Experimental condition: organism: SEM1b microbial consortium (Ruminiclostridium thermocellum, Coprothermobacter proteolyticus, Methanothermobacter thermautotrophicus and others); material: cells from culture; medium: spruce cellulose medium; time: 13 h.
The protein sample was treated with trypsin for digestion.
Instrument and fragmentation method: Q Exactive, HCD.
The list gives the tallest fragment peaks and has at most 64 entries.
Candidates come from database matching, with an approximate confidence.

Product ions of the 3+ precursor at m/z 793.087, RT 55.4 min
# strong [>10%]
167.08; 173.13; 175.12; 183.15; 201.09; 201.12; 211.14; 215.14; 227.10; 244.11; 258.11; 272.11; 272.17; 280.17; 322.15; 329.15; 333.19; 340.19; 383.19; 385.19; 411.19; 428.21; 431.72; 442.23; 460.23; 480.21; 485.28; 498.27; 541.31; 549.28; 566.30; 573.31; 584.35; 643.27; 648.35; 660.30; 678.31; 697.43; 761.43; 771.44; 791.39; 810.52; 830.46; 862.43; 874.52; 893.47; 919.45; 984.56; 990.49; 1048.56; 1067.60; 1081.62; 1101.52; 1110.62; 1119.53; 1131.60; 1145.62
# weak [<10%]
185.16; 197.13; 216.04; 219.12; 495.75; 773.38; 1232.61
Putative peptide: QEGISYIAGAELPC[+71.0371]LIVNIM[+15.9949]R
Confidence in the match: 0.90
Lower-ranked matches: -
Monoisotopic mass: 2376.2181 Da
Share of listed intensity explained: 62%
Backbone bonds with an ion: 16 of 20
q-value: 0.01
Protein's organism: Tepidimicrobium xylanilyticum
Neutral mass: 2376.239 Da
Order not fixed by the main ion series: Q1-E2, G3-I4, S5-Y6, N18-I19
Annotation: y1+ 175.12, b2+ 258.11, y2+ 322.15, int AGAE 329.15, int ELP 340.19, int LPC[+71.0371] 385.19, b4-NH3+ 411.19, b4+ 428.21, y4-CH4SO+ 485.28, int LPC[+71.0371]L 498.27, y9-CH4SO++ 541.31, y4+ 549.28, y9++ 573.31, y5-CH4SO+ 584.35, y5+ 648.35, b6-H2O+ 660.30, b6+ 678.31, y6-CH4SO+ 697.43, y6+ 761.43, b7-H2O+ 773.38, b7+ 791.39, y7-CH4SO+ 810.52, b8+ 862.43, y7+ 874.52, b9+ 919.45, y8-CH4SO+ 984.56, b10+ 990.49, y8+ 1048.56, y9-CH4SO+ 1081.62, b11-H2O+ 1101.52, b11+ 1119.53, y9+ 1145.62, b12+ 1232.61